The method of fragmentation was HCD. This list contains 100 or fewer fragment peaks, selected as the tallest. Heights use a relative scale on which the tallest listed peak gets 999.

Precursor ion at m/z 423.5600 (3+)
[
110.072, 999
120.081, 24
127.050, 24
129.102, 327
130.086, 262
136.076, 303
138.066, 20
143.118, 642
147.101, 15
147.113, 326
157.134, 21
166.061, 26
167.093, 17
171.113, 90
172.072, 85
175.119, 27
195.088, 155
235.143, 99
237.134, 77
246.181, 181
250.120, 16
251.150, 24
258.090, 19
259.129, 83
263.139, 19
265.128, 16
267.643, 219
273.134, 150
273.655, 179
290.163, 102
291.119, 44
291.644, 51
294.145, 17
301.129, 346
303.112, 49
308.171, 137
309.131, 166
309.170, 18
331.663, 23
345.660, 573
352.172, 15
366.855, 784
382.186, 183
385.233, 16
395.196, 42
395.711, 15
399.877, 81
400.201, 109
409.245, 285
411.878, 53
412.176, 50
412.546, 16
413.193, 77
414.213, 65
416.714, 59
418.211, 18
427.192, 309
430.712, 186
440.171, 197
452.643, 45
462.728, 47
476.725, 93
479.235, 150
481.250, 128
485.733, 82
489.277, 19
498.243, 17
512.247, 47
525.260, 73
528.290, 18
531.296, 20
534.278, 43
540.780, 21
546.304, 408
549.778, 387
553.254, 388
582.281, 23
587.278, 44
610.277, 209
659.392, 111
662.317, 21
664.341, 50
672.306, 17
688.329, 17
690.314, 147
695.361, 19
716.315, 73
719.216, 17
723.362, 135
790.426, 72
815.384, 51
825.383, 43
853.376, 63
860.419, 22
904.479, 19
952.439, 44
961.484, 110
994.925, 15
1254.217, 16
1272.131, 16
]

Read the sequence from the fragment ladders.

The neutral mass calculated from the precursor m/z 423.5600 and charge 3+ is 1267.658 Da.

y fragments, read from the C-terminus, starting with one water and one proton (19.018):
y1 147.113: +128.095 = K
y2 246.181: +99.068 = V
y3 409.245: +163.064 = Y
y4 546.304: +137.059 = H
y5 659.392: +113.088 = L/I
y6 790.426: +131.034 = M
y7 904.479: +114.053 = N
y8 961.484: +57.005 = G
Intact peptide (MH+) less the final y ion: 307.18 = a gap of unknown composition

From a start of one proton (1.007), the b ions read from the N-terminal end:
b2 171.113: +170.106 = maybe A + V, or G + L/I; order not shown
b3 308.171: +137.058 = H
b5 479.235: +171.064 = maybe G + N; order not shown
b6 610.277: +131.042 = M
b7 723.362: +113.085 = L/I
b8 860.419: +137.057 = H
Remaining mass between the last b ion and MH+ - H2O: 390.24 = a gap of unknown composition

These singly charged ions give only part of the sequence: (170.106 Da)HGNMLHYVK. L is written for L/I.

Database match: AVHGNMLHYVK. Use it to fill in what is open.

170.106: AV, 170.106 by calculation
The whole peptide comes to 1267.650 Da, against 1267.658 measured.

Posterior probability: 0.90
Annotation: [(110.07, "Imm-H"), (129.10, "y1-H2O"), (130.09, "y1-NH3"), (136.08, "Imm-Y"), (143.12, "a2"), (147.11, "y1"), (167.09, "int HG-CO"), (171.11, "b2"), (172.07, "int GN"), (195.09, "int HG"), (235.14, "int YV-CO"), (237.13, "int VH"), (246.18, "y2"), (251.15, "int LH"), (263.14, "int YV"), (273.13, "int HY-CO"), (273.66, "y4++"), (290.16, "b3-H2O"), (301.13, "int HY"), (303.11, "int GNM"), (308.17, "b3"), (309.13, "int HGN"), (366.86, "y9+++"), (399.88, "y10+++"), (400.20, "int HYV"), (409.25, "y3"), (414.21, "int LHY"), (430.71, "b8++"), (440.17, "int HGNM"), (479.24, "b5"), (481.25, "y8++"), (512.25, "b9++"), (528.29, "y4-H2O"), (546.30, "y4"), (549.78, "y9++"), (582.28, "a6"), (610.28, "b6"), (659.39, "y5"), (695.36, "a7"), (723.36, "b7"), (790.43, "y6"), (860.42, "b8"), (904.48, "y7"), (961.48, "y8")]